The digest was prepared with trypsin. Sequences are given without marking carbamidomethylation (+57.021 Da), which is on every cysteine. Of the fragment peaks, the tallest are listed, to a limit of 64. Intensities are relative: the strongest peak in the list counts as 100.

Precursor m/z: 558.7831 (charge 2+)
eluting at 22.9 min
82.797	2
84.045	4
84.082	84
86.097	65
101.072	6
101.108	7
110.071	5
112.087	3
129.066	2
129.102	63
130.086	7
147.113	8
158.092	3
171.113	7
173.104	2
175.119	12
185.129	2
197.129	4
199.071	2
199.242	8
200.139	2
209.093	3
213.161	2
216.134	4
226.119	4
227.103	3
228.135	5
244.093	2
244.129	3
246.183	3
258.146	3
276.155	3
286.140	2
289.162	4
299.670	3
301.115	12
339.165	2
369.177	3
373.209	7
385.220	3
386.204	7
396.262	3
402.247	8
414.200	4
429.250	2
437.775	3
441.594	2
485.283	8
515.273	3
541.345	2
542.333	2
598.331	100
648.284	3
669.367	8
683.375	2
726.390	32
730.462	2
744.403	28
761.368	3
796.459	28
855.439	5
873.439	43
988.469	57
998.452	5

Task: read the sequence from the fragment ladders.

The precursor m/z of 558.7831 at charge 2+ translates to a neutral mass of 1115.552 Da.

With water plus a proton (19.018) as the starting point, the y ladder from the C-terminus reads:
y1 175.119: +156.101 = R
y ion 289.162: +114.043 = possibly N, or G + G
y ion 402.247: +113.085 = L/I
y ion 744.403: +342.156 = a gap that this step does not resolve
y ion 873.439: +129.036 = E
y ion 988.469: +115.030 = D
Step from the last y ion to MH+: 128.09 = K

The steps fix KDE[342.156]L[114.043]R, where a mass stands for residues that they leave open. Read L as L or I.

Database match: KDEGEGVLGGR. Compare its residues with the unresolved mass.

The gap of 342.156 is GEGV, calculated 342.154.
The gap of 114.043 is GG, calculated 114.043.
The peptide's calculated mass is 1115.557 Da.

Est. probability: 90%
Peak identities: 84.045 -> immonium E-H2O | 84.082 -> immonium K-NH3 | 86.097 -> immonium L/I | 101.108 -> a1 | 112.087 -> immonium R-NH3 | 158.092 -> y1-NH3 | 175.119 -> y1 | 216.134 -> a2 | 226.119 -> b2-H2O | 227.103 -> b2-NH3 | 228.135 -> internal-LGG | 244.093 -> internal-GEG | 244.129 -> b2 | 286.140 -> internal-EGV | 289.162 -> y3 | 385.220 -> y4-NH3 | 402.247 -> y4 | 669.367 -> y7-H2O | 726.390 -> y8-H2O | 744.403 -> y8 | 855.439 -> y9-H2O | 873.439 -> y9 | 988.469 -> y10